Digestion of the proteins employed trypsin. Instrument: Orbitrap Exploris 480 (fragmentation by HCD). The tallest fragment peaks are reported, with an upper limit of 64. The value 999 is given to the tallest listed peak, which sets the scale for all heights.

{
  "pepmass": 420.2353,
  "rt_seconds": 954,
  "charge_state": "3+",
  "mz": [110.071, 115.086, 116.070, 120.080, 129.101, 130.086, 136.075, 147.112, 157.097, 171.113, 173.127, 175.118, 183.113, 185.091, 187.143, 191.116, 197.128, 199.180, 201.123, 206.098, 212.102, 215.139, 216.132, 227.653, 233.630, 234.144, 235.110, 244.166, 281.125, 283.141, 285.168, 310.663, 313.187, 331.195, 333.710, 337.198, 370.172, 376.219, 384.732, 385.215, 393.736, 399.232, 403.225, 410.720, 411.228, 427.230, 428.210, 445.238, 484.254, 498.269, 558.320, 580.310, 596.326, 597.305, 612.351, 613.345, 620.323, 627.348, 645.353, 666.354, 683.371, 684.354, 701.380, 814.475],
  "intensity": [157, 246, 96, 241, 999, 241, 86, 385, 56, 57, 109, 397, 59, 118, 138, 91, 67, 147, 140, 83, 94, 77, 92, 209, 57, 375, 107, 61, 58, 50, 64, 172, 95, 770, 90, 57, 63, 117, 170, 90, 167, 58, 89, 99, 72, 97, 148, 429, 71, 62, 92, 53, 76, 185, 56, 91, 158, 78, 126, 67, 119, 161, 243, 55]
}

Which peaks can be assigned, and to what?
147.112 (y1 +K), 234.144 (y2 +S), 331.195 (y3 +P), 445.238 (y4 +N), 558.320 (y5 +I), 645.353 (y6 +S), 129.101 (b2^2+ +KK), 701.380 (b6), 130.086 (y1-NH3), 216.132 (y2-H2O), 313.187 (y3-H2O), 157.097 (y3-H2O^2+), 427.230 (y4-H2O), 428.210 (y4-NH3), 627.348 (y6-H2O), 683.371 (b6-H2O), 684.354 (b6-NH3), 173.127 (int SI-CO), 183.113 (int SI-H2O), 185.091 (int PS), 201.123 (int SI), 212.102 (int NP)

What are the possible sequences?
#1 KKEIDSINPSK: confident

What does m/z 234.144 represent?
m/z 234.144 = y2; the last 2 residues (SK), charge 1+.

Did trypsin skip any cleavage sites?
The enzyme failed to cut after K1 and K2, giving a count of 2.

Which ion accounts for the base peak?
The peak at m/z 129.101 comes from b2^2+, that is, the first 2 residues (KK), charge 2+.

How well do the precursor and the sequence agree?
The calculated m/z comes out at 420.2382, for an error of -7.0 ppm.